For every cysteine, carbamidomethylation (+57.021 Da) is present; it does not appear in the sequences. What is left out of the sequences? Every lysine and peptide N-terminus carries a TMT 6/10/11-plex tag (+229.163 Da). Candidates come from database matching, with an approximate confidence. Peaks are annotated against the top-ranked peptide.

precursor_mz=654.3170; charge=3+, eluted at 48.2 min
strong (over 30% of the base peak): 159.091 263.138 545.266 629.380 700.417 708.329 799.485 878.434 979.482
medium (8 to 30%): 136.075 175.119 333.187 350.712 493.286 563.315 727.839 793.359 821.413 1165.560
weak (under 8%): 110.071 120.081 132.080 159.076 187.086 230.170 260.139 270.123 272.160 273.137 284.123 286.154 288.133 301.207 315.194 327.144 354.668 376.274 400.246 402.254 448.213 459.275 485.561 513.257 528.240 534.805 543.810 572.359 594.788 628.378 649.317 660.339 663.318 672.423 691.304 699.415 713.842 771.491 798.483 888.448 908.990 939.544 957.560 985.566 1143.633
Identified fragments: y2 +PF at 263.14; b4 at 660.34; b6 +LD at 888.45; b7^2 +H at 513.26; b8^2 +Y at 594.79; b9^2 +H at 663.32; b10^2 +E at 727.84; b11^2 +M at 793.36; y8-H2O^2 at 528.24; H immonium at 110.07; F immonium at 120.08; Y immonium at 136.08; cleaved tag at 230.17
Possible sequences:
1. DVTDLDHYHEMLPF (moderate)
Neutral mass: 1959.929 Da

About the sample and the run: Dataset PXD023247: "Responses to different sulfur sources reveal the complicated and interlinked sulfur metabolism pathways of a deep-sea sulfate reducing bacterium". Taxonomy: Oceanidesulfovibrio marinus. Sample details: run type: fraction series; strain: CS1; material: cells. Proteolysis was carried out with trypsin. For these measurements the instrument was Q Exactive Plus and fragmentation was done by HCD.